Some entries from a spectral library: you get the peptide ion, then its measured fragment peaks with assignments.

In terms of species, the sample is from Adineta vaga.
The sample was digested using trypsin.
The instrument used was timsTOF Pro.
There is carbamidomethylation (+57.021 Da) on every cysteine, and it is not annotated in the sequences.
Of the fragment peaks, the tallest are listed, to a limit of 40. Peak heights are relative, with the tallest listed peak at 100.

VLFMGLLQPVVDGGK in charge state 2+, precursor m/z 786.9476
228.128 11
228.135 10
342.204 10
343.161 30
360.228 28 b3
376.183 19 y4
413.242 12
420.230 11
433.204 18
456.246 55
475.251 9 y5
562.304 9
569.330 26
594.349 9
616.354 10
633.319 29
640.370 25
643.423 9
661.374 27 b6
671.371 99 y7
680.872 21 y13++
694.378 20
737.410 9 y14++
762.364 48
774.460 21 b7
781.404 45
799.430 49 y8
810.482 9
861.430 29
902.516 10 b8
912.515 58 y9
932.469 67
1003.504 100
1082.624 68 y11
1116.587 52
1214.666 12
1215.646 17
1361.737 15
1553.818 9
5000.000 27
Posterior probability: 0.99

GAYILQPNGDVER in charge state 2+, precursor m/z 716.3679
249.160 3
292.130 12 b3
377.220 5 a4
403.232 4 y3
405.214 17 b4
490.305 4 a5
500.252 3 y4-H2O
516.246 3
518.259 3 y4
518.301 11 b5
533.275 3
614.843 3
618.357 4
646.361 4 b6
660.310 3
689.321 5 y6
768.345 6
786.376 100 y7
864.438 9
897.406 8 y8-NH3
897.429 3
914.433 30 y8
991.480 2
1010.495 5 y9-NH3
1027.519 34 y9
1117.520 2
1140.600 4 y10
1201.565 3
1201.652 3
1228.679 6
1337.656 2
1338.659 3
1367.623 3
1386.638 3
1412.748 8
1414.678 4
1430.683 38
1430.760 53
4292.699 3
5000.000 7
Posterior probability: 0.99

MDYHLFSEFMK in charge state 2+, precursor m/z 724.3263
247.075 2 b2
251.150 2 internal HL
278.154 2 y2
301.130 3 internal YH
410.138 2 b3
414.216 2 internal YHL
425.225 3 y3
519.202 9 a4
547.197 11 b4
554.268 3 y4
613.287 2
632.288 5 a5
641.297 7 y5
642.262 2
660.282 13 b5
671.423 2
785.463 3
788.366 22 y6
807.351 6 b6
893.383 3
901.449 23 y7
916.506 2
995.432 2 a8
1005.413 4 b8-H2O
1023.424 7 b8
1038.509 23 y8
1039.448 2
1047.541 2
1142.500 4 a9
1170.493 7 b9
1201.575 23 y9
1301.533 1 b10
1316.601 11 y10
1326.588 1
1429.620 5
1447.642 100 p
2896.450 3
3619.399 2
4343.686 1
5000.000 6
Posterior probability: 0.99

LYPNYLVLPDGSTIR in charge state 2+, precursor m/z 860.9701
336.136 7
375.168 17 internal YPN
407.214 6
488.251 20 b4
515.266 12
533.304 7 y5
587.318 28 internal PNYLV
623.319 6 a5
651.318 8 b5
700.404 17 internal PNYLVL
745.386 60 y7
803.418 5
813.406 8
845.440 7
858.468 41 y8
957.536 25 y9
983.554 9
1058.466 6
1070.621 16 y10
1097.545 14
1172.506 10
1210.629 11
1285.591 6
1286.589 7
1426.758 9 y13-H2O
1444.783 100 y13
1607.842 11 y14
1676.840 6
1684.746 6
1702.772 9
1703.840 5
1704.902 7
1719.794 34
1719.911 28
1722.863 34
1724.966 37
1725.853 11
1852.997 9
2588.448 14
5000.000 30
Posterior probability: 0.99

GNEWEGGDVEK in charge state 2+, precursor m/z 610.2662
284.087 7 b3-NH3
301.116 13 b3
412.186 4
424.162 9
442.174 22
442.187 4
452.158 6
470.168 5 b4-NH3
487.196 9 b4
490.256 5 y4
547.274 10 y5
562.258 7
586.225 9
592.745 8
599.209 4 b5-NH3
600.723 10
601.214 4
602.240 9
604.294 84 y6
616.237 5 b5
691.299 8
715.324 23 y7-H2O
733.337 100 y7
788.387 5
806.328 18
902.394 8 y8-NH3
919.416 62 y8
1030.450 8 y9-H2O
1034.434 17
1048.460 19 y9
1106.483 5
1141.427 6
1182.440 4
1185.490 9
1188.433 5
1200.543 6
1202.500 9
1219.470 35
3054.726 5
5000.000 29
Posterior probability: 0.99

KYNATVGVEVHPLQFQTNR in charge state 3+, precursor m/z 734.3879
570.803 3 y9++
585.820 1
599.813 3 b11++
600.320 4 b11++ isotope
677.363 2 b6
705.382 1
724.411 2
763.909 1
793.402 2 y6
812.433 2 y14++
833.447 1 b8
862.962 1 y15++
864.444 1
906.483 2 y7
955.504 2 y17++
962.491 2 b9
1003.530 12 y8
1061.564 4 b10
1239.668 3 y10
1524.800 3 y13
1795.951 4 y16
1911.002 5
2073.056 6 y18
2089.019 2
2183.133 5
2201.151 100 p
2204.972 1
2934.709 1
4397.157 1
4404.495 1
5000.000 11
Posterior probability: 0.99